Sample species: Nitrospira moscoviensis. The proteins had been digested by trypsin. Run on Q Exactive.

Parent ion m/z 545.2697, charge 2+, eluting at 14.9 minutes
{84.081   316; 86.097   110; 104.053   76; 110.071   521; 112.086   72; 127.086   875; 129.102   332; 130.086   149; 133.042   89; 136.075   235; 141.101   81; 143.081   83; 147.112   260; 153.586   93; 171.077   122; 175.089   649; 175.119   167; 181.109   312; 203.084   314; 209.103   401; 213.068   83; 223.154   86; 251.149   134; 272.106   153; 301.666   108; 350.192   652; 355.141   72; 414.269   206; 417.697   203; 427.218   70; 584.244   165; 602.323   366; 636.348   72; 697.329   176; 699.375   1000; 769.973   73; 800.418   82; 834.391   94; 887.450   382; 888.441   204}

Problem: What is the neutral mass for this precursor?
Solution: Applying (m/z − 1.00728) × 2 yields 1088.525 Da.

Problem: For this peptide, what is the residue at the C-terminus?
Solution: Arginine, written R.

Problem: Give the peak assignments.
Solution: 104.053 Imm-M, 112.086 Imm-R-NH3, 175.089 a2, 175.119 y1, 203.084 b2, 272.106 b3-H2O, 301.666 y5^2+, 350.192 y6^2+, 602.323 y5, 699.375 y6, 800.418 y7, 887.450 y8

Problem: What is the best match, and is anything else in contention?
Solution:
1) AMSTPPQTTR 0.99

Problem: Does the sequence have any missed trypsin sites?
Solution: The peptide contains none.